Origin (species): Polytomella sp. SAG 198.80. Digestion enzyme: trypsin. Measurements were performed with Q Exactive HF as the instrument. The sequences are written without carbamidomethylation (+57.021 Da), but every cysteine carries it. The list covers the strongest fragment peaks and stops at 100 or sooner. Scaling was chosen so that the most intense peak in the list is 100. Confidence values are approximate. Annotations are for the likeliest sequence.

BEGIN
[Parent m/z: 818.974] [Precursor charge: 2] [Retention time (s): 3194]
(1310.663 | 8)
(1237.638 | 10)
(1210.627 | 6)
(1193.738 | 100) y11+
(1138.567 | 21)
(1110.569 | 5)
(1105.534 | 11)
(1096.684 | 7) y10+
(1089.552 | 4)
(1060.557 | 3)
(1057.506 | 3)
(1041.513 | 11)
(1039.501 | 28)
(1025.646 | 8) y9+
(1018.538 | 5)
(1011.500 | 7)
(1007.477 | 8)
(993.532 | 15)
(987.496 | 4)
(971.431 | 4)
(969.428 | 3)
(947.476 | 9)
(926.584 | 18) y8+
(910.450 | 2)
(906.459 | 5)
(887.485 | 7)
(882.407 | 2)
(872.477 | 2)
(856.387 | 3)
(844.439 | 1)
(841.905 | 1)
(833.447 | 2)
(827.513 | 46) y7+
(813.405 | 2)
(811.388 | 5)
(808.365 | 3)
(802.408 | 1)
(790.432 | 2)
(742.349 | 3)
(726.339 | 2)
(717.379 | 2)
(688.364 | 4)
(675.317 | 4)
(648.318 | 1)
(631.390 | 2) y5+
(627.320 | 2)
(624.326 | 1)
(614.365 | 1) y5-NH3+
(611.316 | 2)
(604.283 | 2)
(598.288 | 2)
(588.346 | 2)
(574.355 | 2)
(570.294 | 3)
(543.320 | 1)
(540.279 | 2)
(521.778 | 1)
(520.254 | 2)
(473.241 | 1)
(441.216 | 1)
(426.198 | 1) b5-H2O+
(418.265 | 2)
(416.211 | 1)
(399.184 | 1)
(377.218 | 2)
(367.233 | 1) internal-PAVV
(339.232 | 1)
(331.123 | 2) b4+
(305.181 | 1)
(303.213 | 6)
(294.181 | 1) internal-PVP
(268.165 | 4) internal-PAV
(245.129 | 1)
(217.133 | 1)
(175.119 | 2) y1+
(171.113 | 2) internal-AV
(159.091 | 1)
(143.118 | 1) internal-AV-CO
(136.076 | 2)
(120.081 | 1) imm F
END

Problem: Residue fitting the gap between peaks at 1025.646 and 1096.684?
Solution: Between the peaks lies a gap of 71.038, matching alanine (A), for which the residue mass is 71.037.

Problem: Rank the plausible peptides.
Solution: GSGELPAVVPVPVFIR (99%)

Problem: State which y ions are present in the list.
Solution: y1, y5, y7, y8, y9, y10 and y11.

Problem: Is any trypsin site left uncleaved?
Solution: Missed sites: 0.